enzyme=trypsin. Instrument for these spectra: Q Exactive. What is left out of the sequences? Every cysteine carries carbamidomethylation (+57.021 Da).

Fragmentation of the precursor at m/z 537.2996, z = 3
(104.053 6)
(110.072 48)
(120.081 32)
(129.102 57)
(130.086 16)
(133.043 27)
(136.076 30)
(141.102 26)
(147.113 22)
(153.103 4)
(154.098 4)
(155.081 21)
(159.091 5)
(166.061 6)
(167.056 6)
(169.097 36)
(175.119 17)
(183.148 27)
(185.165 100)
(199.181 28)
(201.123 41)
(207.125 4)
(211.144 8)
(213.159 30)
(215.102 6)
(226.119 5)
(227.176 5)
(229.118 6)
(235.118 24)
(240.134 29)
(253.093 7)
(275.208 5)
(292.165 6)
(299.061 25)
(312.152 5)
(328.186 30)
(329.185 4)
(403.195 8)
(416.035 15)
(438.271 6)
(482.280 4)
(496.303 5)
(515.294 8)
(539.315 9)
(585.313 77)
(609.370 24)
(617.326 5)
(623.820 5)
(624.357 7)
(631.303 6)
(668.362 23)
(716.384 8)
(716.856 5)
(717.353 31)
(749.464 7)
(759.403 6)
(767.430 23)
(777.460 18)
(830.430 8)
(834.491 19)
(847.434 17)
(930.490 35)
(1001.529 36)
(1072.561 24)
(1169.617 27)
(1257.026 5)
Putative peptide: unidentified